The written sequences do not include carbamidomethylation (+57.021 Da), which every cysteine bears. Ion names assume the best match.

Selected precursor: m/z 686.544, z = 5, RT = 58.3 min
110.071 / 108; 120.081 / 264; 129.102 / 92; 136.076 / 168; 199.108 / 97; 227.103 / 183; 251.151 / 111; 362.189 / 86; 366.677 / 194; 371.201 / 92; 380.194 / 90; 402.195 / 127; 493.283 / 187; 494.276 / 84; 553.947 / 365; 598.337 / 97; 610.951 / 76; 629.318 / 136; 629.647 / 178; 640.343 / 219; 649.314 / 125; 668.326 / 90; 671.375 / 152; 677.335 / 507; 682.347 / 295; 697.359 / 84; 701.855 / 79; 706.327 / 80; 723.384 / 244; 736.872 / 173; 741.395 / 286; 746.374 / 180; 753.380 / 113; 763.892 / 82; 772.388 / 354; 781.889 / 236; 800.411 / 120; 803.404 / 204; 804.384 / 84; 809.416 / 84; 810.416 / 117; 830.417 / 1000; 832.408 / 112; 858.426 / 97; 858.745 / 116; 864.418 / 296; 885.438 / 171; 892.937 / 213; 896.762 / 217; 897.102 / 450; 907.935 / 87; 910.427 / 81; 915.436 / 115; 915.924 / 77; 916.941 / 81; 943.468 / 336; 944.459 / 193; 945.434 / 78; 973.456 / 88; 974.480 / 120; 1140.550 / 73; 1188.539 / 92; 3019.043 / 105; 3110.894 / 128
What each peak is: [(598.337, "y4"), (682.347, "y12^2"), (746.374, "y13^2"), (781.889, "y14^2"), (830.417, "y15^2"), (553.947, "y15^3"), (943.468, "y17^2"), (629.318, "y17^3"), (864.418, "y26^3"), (896.762, "y27^3"), (251.151, "b2"), (380.194, "b3"), (493.283, "b4"), (640.343, "b5"), (741.395, "b6"), (371.201, "b6^2"), (736.872, "b15^2"), (772.388, "b16^2"), (885.438, "b18^2"), (944.459, "b29^3"), (723.384, "b6-H2O"), (199.108, "int(TP)"), (227.103, "int(PE)"), (110.071, "imm. H"), (120.081, "imm. F"), (136.076, "imm. Y"), (629.647, "y17^3 13C"), (897.102, "y27^3 13C")]
Interpretation: HLEIFTPPGGGHSAAAPEPAQPRPDAGGDFYLR
Confidence in the match: 90%
Other contenders: none
Calculated mass: 3427.6698 Da
Share of listed intensity explained: 61%
Bond coverage: 13 of 32
Protein's organism: Mus musculus
Precursor neutral mass: 3427.684 Da

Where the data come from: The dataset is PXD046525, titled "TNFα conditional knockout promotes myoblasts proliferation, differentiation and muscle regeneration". Origin (species): Mus musculus. The sample: material: primary myoblasts; genotype: floxed control (Tnf flox); time: 2 days differentiation; extract: nuclear protein fraction. Digestion of the proteins employed trypsin. Instrument = Orbitrap Exploris 480; fragmentation = HCD.